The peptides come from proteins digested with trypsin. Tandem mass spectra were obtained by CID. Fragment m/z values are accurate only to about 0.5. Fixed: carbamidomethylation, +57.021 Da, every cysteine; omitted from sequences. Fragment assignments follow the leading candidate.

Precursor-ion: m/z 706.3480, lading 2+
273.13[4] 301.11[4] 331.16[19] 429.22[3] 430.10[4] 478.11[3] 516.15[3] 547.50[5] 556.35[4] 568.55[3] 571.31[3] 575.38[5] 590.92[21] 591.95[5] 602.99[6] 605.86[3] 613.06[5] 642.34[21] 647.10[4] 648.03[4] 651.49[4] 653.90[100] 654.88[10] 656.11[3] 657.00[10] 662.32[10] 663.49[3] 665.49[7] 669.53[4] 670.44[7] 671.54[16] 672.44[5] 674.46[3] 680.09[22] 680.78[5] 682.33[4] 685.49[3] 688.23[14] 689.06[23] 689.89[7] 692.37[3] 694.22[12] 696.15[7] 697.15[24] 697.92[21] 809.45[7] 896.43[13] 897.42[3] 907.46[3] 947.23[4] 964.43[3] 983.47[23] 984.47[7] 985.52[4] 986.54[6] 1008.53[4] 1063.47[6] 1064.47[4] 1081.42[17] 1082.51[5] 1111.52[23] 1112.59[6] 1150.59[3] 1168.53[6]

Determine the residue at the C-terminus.
Lysine (K).

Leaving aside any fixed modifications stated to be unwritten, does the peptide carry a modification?
No, there is none to report.

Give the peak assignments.
653.90 is y13-18(2+) | 697.15 is precursor-18(2+) | 1111.52 is y10 | 983.47 is y9 | 331.16 is y3 | 1081.42 is b11 | 896.43 is y8 | 662.32 is y6 | 809.45 is y7 | 984.47 is y9 iso1 | 1063.47 is b11-18 | 1112.59 is y10 iso1 | 1168.53 is b12 | 1082.51 is b11 iso1 | 273.13 is a4 | 556.35 is y10(2+) | 301.11 is b4 | 430.10 is y4 | 605.86 is y11(2+) | 663.49 is y6 iso1 | 897.42 is y8 iso1 | 429.22 is b5 | 964.43 is b10-18 | 516.15 is b6 | 1150.59 is b12-18

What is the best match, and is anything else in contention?
  SGGVQSSFTMVSPK - 0.99

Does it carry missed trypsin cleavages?
No.

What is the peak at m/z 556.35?
m/z 556.35 = y10(2+); the last 10 residues (QSSFTMVSPK), charge 2+.